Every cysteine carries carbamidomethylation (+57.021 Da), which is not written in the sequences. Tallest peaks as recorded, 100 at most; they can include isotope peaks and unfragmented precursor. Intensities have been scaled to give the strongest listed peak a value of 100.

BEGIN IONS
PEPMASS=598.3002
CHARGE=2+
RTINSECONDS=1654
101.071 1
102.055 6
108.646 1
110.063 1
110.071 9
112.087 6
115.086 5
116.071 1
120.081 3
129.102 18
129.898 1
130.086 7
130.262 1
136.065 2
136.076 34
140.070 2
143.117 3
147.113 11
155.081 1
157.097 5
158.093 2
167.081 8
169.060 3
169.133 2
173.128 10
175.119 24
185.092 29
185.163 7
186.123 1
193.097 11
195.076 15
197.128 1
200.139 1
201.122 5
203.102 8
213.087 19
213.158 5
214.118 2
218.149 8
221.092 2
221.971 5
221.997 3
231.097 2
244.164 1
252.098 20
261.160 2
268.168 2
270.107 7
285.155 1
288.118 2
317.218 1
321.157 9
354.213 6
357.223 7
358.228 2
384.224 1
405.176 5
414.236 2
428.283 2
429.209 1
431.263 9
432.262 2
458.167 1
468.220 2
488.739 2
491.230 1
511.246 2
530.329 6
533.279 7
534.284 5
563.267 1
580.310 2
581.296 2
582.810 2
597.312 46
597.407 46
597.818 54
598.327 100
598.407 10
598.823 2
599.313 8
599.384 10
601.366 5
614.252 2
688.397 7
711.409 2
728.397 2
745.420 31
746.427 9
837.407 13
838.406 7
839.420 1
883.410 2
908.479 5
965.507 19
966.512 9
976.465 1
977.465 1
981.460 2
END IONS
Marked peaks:
ion	m/z
y1 +K	147.113
y2 +A	218.149
y3 +V	317.218
y4 +N	431.263
y5 +V	530.329
y6 +A	601.366
y7 +S	688.397
y8 +G	745.420
y9 +Y	908.479
y10 +G	965.507
b2 +[Acetyl]-ST	231.097
b3 +G	288.118
y1-H2O	129.102
y1-NH3	130.086
y2-H2O	200.139
y2-NH3	201.122
y4-NH3	414.236
y8-NH3	728.397
b2-H2O	213.087
b3-H2O	270.107
a1	102.055
a2	203.102
VN-CO internal	186.123
GY-CO internal	193.097
VN internal	214.118
GY internal	221.092
AVN internal	285.155
AVNV internal	384.224
imm(Y)	136.076
y8 iso1	746.427
y10 iso1	966.512
Proposed peptides:
1. [Acetyl]-STGYGSAVNVAK [almost certain]
Modifications: acetylation on the N-terminus
Formula: C51H82N14O19
Theoretical neutral mass: 1194.5881 Da
Mass error: -1.9 ppm
Share of listed intensity explained: 32%
Backbone bonds with an ion: 10 of 11
Observed mass: 1194.586 Da
Order not fixed by the main ion series: S1-T2

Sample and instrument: Taxonomy: Homo sapiens. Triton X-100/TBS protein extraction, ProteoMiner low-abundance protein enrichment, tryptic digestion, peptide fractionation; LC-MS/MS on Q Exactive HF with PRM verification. Recorded for this sample: material: liver tissue; method: LC-MS/MS, Q Exactive HF. MS/MS fragmentation: HCD.